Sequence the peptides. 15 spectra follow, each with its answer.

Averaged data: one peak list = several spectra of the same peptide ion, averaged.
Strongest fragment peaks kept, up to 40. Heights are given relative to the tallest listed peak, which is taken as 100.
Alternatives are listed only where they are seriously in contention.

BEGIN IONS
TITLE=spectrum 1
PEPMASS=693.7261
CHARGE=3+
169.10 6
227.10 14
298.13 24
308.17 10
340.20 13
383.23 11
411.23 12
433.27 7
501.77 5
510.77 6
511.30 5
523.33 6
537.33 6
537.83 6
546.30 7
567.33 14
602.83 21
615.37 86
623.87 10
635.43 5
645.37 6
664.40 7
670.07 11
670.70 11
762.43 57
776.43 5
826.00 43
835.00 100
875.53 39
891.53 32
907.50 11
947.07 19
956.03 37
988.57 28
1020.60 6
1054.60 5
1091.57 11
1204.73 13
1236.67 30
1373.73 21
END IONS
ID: APELPVVHTFLLFPTIER
Reliability: confident
Fragment assignments: y5 615.37, y5²⁺ 308.17, y6 762.43, y7 875.53, y8 988.57, y10 1236.67, y11 1373.73, y14²⁺ 835.00, y15²⁺ 891.53, y16²⁺ 956.03, y17³⁺ 670.07, b2 169.10, b3 298.13, b4 411.23, b10 1091.57, b10²⁺ 546.30, b11 1204.73, b11²⁺ 602.83, y14-H2O²⁺ 826.00, y16-H2O²⁺ 947.07, b10-H2O²⁺ 537.33, a4 383.23

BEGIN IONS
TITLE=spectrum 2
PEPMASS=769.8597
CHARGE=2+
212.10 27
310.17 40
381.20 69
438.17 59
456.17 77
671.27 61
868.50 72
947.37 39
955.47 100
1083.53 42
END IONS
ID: Q[Gln->pyro-Glu]ENTQSPYNLAYK
Reliability: fairly confident
Fragment assignments: y2 310.17, y3 381.20, y7 868.50, y8 955.47, y9 1083.53, b4 456.17, b6 671.27, b4-H2O 438.17

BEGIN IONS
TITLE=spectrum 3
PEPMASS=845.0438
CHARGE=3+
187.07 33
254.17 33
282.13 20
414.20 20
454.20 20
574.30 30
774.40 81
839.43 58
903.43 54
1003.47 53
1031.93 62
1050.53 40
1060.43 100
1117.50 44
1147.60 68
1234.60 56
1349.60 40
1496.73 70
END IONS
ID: EGLNGGGGGGGSHFDSPFEFGFTFR
Reliability: confident
Fragment assignments: y6 774.40, y7 903.43, y8 1050.53, y9 1147.60, y10 1234.60, y11 1349.60, y12 1496.73, y19²⁺ 1003.47, y20²⁺ 1031.93, y21²⁺ 1060.43, y22²⁺ 1117.50, b2 187.07, b4 414.20, b3-H2O 282.13, b5-NH3 454.20, y14³⁺ or y9²⁺ 574.30, precursor-H2O³⁺ 839.43

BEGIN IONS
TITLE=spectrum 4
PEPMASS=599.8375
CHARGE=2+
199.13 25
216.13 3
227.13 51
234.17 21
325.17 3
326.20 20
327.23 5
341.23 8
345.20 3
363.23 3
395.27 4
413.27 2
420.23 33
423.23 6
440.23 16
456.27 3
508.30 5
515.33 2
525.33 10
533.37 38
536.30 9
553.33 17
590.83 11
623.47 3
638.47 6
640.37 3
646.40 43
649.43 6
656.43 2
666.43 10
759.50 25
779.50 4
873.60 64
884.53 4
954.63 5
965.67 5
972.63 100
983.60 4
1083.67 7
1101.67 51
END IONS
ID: PEVNLLLGESK
Reliability: confident
Fragment assignments: y2 234.17, y3 363.23, y4 420.23, y5 533.37, y6 646.40, y7 759.50, y8 873.60, y9 972.63, y10 1101.67, b2 227.13, b3 326.20, b4 440.23, b5 553.33, b6 666.43, b7 779.50, b9 965.67, y2-H2O 216.13, y3-H2O 345.20, y5-H2O 515.33, y9-H2O 954.63, y10-H2O 1083.67, b4-NH3 423.23, b5-NH3 536.30, b6-NH3 649.43, a2 199.13, a5 525.33, a6 638.47, precursor-H2O²⁺ 590.83

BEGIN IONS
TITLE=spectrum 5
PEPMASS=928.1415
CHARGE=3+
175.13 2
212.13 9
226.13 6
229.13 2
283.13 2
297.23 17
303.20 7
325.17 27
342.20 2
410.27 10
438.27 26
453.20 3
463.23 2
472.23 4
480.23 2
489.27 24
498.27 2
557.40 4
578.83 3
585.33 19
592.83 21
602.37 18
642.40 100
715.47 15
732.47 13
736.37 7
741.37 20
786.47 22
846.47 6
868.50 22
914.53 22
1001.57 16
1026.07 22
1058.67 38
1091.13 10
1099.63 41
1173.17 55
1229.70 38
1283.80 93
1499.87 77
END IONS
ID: PGGLLFFWEHVSEPQGSQALLWQR
Reliability: confident
Fragment assignments: y1 175.13, y2 303.20, y3 489.27, y4 602.37, y5 715.47, y6 786.47, y7 914.53, y8 1001.57, y9 1058.67, y11 1283.80, y13 1499.87, y15²⁺ 868.50, y18²⁺ 1099.63, y19²⁺ 1173.17, y20²⁺ 1229.70, b3 212.13, b4 325.17, b5 438.27, b6 585.33, b7 732.47, b10²⁺ 592.83, b20²⁺ 1091.13, y3-NH3 472.23, a4 297.23, a5 410.27, a6 557.40, b11²⁺ or y11²⁺ 642.40, b13-H2O²⁺ or y13-H2O²⁺ 741.37

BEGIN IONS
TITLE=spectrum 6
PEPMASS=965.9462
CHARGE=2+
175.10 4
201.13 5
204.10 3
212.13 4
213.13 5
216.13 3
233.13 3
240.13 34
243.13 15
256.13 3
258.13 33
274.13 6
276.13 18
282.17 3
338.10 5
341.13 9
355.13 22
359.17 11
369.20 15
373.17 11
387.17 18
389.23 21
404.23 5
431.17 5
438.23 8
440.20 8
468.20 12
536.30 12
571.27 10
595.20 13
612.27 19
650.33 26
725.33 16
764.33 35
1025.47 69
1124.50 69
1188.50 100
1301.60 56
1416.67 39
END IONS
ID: GSLEQDLYNM[Oxidation]NNFLEK
Reliability: confident
Fragment assignments: y2 276.13, y3 389.23, y4 536.30, y5 650.33, y6 764.33, y8 1025.47, y9 1188.50, y9²⁺ 595.20, y10 1301.60, y11 1416.67, b3 258.13, b4 387.17, b3-H2O 240.13, b4-H2O 369.20, b6-H2O 612.27, b7-H2O 725.33, a4 359.17

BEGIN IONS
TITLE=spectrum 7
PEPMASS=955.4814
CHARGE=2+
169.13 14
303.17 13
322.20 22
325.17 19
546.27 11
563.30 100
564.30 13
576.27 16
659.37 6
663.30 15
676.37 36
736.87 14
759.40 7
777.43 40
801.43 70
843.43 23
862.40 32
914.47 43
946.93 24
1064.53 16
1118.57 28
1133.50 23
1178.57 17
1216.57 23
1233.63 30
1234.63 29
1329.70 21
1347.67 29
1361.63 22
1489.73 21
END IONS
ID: Q[Gln->pyro-Glu]LPVQQDGFHTLPYQR
Reliability: confident
Fragment assignments: y2 303.17, y4 563.30, y5 676.37, y6 777.43, y7 914.47, y9 1118.57, y10 1233.63, y11 1361.63, y12 1489.73, y14²⁺ 843.43, b3 322.20, b10 1133.50, b11 1234.63, b12 1347.67, y4-NH3 546.27, y6-H2O 759.40, b12-H2O 1329.70, b11-H2O or y10-NH3 1216.57, y4 isotope 564.30

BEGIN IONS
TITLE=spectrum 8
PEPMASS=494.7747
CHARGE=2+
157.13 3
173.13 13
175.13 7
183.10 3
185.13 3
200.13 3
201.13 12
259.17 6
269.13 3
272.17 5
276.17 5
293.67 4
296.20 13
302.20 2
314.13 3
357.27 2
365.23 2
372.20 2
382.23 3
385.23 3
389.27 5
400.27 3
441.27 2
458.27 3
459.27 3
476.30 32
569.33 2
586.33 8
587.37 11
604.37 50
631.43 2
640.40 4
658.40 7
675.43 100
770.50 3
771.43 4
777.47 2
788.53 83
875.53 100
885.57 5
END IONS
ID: ISLAEAGATR
Reliability: confident
Fragment assignments: y1 175.13, y2 276.17, y6 604.37, y7 675.43, y8 788.53, y9 875.53, b2 201.13, b3 314.13, b4 385.23, y1-H2O 157.13, y2-NH3 259.17, y5-NH3 458.27, y6-H2O 586.33, y6-NH3 587.37, y7-NH3 658.40, y8-H2O 770.50, y8-NH3 771.43, b2-H2O 183.10, b3-H2O 296.20, a2 173.13, a4 357.27

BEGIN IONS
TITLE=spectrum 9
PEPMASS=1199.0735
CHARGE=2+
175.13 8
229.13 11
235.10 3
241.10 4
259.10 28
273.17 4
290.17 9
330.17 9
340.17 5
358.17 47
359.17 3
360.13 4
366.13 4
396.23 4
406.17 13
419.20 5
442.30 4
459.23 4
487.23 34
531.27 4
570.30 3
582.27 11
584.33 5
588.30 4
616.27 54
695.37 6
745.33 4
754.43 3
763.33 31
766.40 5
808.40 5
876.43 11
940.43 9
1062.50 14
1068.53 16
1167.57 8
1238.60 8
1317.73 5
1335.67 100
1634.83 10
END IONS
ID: E[Glu->pyro-Glu]FVEEFIWPAVQSSALYEDR
Reliability: confident
Fragment assignments: y1 175.13, y2 290.17, y3 419.20, y4 582.27, y5 695.37, y6 766.40, y8 940.43, y9 1068.53, y10 1167.57, y10²⁺ 584.33, y11 1238.60, y12 1335.67, y14 1634.83, b2 259.10, b3 358.17, b4 487.23, b5 616.27, b6 763.33, b7 876.43, b8 1062.50, y2-NH3 273.17, y12-H2O 1317.73, b2-H2O 241.10, b3-H2O 340.17, b6-H2O 745.33, a3 330.17, a4 459.23, a5 588.30, b3 isotope 359.17

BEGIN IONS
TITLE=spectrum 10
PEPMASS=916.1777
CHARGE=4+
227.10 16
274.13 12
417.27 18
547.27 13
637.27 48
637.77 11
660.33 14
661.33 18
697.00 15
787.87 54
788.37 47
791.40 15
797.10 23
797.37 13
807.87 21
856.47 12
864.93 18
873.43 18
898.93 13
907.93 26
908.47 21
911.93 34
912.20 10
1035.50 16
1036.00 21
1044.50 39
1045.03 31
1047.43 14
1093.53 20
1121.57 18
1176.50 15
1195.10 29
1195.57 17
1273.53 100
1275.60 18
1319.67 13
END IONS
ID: RPASGADSLHTPEPESLSPGTPGFPEQEEEDELR
Reliability: fairly confident
Fragment assignments: y3 417.27, y5 661.33, y8 1047.43, y9 1176.50, y10 1273.53, y10²⁺ 637.77, y13²⁺ 787.87, b11 1093.53, b11²⁺ 547.27, b13 1319.67, b13²⁺ 660.33, b17²⁺ 873.43, b21²⁺ 1044.50, b21³⁺ 697.00, b23²⁺ 1121.57, b24²⁺ 1195.10, b24³⁺ 797.10, b18-H2O²⁺ 907.93, b21-H2O²⁺ or y28-H2O³⁺ 1035.50, precursor-H2O⁴⁺ 911.93

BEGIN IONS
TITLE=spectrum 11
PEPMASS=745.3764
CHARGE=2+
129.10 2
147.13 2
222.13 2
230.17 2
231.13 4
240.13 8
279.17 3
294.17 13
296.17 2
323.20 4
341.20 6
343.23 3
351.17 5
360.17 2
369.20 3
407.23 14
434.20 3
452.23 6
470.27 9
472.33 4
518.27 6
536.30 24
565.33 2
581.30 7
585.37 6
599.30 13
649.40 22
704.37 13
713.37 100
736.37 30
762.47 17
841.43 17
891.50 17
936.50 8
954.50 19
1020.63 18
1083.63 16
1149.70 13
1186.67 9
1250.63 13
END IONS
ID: Q[Gln->pyro-Glu]KTEEELLEIM[Oxidation]K
Reliability: confident
Fragment assignments: y1 147.13, y2 294.17, y3 407.23, y4 536.30, y5 649.40, y6 762.47, y7 891.50, y8 1020.63, y9 1149.70, y10 1250.63, b2 240.13, b3 341.20, b4 470.27, b5 599.30, b7 841.43, b8 954.50, b9 1083.63, y1-H2O 129.10, y4-H2O 518.27, b2-H2O 222.13, b3-H2O 323.20, b4-H2O 452.23, b5-H2O 581.30, b8-H2O 936.50, precursor-H2O²⁺ 736.37

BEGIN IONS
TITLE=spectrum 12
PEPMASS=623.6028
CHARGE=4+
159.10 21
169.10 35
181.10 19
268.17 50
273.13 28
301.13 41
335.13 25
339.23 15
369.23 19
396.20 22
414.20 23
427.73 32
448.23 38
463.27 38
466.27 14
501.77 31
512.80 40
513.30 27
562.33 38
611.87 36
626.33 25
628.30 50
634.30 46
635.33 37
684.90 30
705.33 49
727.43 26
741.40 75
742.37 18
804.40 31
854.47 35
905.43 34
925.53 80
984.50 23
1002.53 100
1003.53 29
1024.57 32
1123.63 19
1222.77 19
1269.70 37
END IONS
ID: HYIVDLLAVVVPAVPTVAWLC[Carbamidomethyl]R
Reliability: confident
Fragment assignments: y2 335.13, y3 448.23, y4 634.30, y5 705.33, y6 804.40, y7 905.43, y8 1002.53, y8²⁺ 501.77, y11 1269.70, y12²⁺ 684.90, b2 301.13, b3 414.20, b4 513.30, b5 628.30, b6 741.40, b7 854.47, b7²⁺ 427.73, b8 925.53, b8²⁺ 463.27, b9 1024.57, b9²⁺ 512.80, b10 1123.63, b10²⁺ 562.33, b11 1222.77, b11²⁺ 611.87, y8-H2O 984.50, y11-H2O²⁺ 626.33, b3-H2O 396.20, a2 273.13, imm W 159.10, b6 isotope 742.37, y8 isotope 1003.53

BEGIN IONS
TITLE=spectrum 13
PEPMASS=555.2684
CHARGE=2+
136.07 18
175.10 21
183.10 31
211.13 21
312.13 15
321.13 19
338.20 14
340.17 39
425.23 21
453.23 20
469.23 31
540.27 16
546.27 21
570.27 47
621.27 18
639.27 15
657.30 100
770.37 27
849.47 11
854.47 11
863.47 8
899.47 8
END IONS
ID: Q[Gln->pyro-Glu]VELSTMYR
Reliability: confident
Fragment assignments: y1 175.10, y2 338.20, y3 469.23, y4 570.27, y5 657.30, y6 770.37, y7 899.47, b2 211.13, b3 340.17, b4 453.23, b5 540.27, y2-NH3 321.13, y5-H2O 639.27, a2 183.10, a3 312.13, a4 425.23, precursor-H2O²⁺ 546.27, imm Y 136.07

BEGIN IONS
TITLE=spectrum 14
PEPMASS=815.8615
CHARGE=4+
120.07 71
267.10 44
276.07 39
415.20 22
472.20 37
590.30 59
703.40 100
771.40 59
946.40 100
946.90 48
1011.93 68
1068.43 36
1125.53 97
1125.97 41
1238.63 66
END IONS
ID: HEPLIIFC[Carbamidomethyl]DLMGVDYEEMC[Carbamidomethyl]HWLC[Carbamidomethyl]HR
Reliability: fairly confident
Fragment assignments: y3 472.20, y5 771.40, y7 1068.43, y14²⁺ 946.40, y15²⁺ 1011.93, y17²⁺ 1125.97, b2 267.10, b5 590.30, b6 703.40, b9 1125.53, b10 1238.63, imm F 120.07

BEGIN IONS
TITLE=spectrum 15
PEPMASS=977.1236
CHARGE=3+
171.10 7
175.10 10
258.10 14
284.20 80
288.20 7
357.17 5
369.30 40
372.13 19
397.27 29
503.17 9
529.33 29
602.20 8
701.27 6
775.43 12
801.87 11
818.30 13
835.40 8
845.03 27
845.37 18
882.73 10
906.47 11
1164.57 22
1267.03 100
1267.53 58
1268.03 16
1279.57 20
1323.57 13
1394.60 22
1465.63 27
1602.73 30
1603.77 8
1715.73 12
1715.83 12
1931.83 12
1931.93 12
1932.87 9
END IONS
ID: LGLIPC[Carbamidomethyl]NMVSEIHADDEEMMDQLLR
Reliability: confident
Fragment assignments: y1 175.10, y2 288.20, y4 529.33, y6 775.43, y7 906.47, y9 1164.57, y10 1279.57, y11 1394.60, y12 1465.63, y13 1602.73, y13²⁺ 801.87, y14 1715.83, y16 1931.93, y21²⁺ 1267.03, y21³⁺ 845.03, y22²⁺ 1323.57, y22³⁺ 882.73, b2 171.10, b3 284.20, b4 397.27, a4 369.30, y13 isotope 1603.77, y16 isotope 1932.87

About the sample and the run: organism=Rattus norvegicus. Peptides were fragmented with CID. Low-resolution MS/MS; allow 0.5 m/z on fragment masses.